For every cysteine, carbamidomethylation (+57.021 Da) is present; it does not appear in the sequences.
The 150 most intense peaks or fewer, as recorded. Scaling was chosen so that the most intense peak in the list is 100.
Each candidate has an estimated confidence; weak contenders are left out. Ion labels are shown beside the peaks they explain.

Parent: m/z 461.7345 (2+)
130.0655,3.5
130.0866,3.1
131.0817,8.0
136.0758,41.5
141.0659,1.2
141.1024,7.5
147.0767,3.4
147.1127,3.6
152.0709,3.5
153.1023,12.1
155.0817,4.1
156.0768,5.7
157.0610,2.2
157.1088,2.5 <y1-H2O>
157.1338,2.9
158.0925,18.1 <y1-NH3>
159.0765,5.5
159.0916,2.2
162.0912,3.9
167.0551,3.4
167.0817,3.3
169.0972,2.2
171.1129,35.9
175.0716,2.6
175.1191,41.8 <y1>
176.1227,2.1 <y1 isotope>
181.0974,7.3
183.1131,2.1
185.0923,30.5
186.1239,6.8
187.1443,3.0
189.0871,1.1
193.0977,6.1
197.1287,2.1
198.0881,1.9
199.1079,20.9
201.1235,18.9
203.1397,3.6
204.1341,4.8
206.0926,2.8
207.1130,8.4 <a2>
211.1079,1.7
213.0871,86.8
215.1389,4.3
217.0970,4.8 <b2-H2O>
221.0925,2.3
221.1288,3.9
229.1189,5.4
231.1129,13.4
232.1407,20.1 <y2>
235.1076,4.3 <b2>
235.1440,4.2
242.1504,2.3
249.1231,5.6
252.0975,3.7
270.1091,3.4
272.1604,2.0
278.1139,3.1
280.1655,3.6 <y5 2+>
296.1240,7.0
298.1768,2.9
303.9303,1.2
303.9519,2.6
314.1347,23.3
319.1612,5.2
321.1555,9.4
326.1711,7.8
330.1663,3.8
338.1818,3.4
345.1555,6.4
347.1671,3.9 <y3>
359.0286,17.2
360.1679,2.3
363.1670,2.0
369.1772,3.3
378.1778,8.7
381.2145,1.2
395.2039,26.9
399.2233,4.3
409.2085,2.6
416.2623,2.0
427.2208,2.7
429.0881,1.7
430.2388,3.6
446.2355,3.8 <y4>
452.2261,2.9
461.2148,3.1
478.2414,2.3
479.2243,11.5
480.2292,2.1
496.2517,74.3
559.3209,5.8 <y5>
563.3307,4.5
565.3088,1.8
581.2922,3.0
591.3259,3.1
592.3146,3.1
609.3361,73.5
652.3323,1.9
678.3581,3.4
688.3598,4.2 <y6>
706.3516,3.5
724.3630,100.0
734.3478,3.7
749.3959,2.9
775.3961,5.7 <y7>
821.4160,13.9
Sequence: FSELVDGR
Probability correct: 90%
Alternatives: -
PTMs: none
Theoretical neutral mass: 921.4556 Da
Matched intensity: 13%
Backbone bonds with an ion: 7 of 7
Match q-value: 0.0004
From protein: Sushi, nidogen and EGF-like domain-containing protein 1 (SNED1, F6RXB8)
Species: Equus caballus
Order not fixed by the main ion series: none

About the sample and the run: The sample originates from Equus caballus. Experimental condition: material: synovial fluid; health: osteochondrosis; extract: ProteoMiner low-abundance protein enrichment, on-bead tryptic digest. Digestion of the proteins employed trypsin. Measurements were performed with Q Exactive as the instrument.